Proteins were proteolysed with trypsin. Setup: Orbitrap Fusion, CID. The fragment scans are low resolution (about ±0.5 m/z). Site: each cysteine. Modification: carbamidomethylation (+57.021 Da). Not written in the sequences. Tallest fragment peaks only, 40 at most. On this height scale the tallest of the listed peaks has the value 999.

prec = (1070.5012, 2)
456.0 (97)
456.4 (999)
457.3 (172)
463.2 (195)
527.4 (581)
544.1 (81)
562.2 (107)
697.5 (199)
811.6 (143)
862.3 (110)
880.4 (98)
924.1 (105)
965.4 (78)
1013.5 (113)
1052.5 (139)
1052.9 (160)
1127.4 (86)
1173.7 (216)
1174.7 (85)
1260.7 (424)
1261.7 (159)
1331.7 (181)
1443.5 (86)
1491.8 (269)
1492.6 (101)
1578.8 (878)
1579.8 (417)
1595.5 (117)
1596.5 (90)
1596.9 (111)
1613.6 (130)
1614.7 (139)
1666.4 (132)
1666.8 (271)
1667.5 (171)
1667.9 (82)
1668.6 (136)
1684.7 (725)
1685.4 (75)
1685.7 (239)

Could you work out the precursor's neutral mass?
It is 2138.988 Da, since (m/z − 1.00728) × 2 gives that value.

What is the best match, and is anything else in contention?
* TM[+15.9949]DVVSCASCTTNGLAPLVK 99%

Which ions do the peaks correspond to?
  456.4 y4
  457.3 y4 isotope
  463.2 b4
  527.4 y5
  562.2 b5
  697.5 y7
  811.6 y8
  862.3 b8-H2O
  880.4 b8
  1013.5 y10
  1127.4 b10
  1173.7 y11
  1174.7 y11 isotope
  1260.7 y12
  1261.7 y12 isotope
  1331.7 y13
  1443.5 b13
  1491.8 y14
  1492.6 y14 isotope
  1578.8 y15
  1579.8 y15 isotope
  1613.6 b15
  1614.7 b15 isotope
  1666.8 b16-H2O
  1684.7 b16

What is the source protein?
Glyceraldehyde-3-phosphate dehydrogenase (GapC-I, X2DAR9), residues 189 to 208 (other genes whose proteins hold it: 1).

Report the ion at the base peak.
You are looking at y4 at m/z 456.4, which corresponds to the last 4 residues (PLVK), charge 1+.

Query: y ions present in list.
y4, y5, y7, y8, y10, y11, y12, y13, y14 and y15.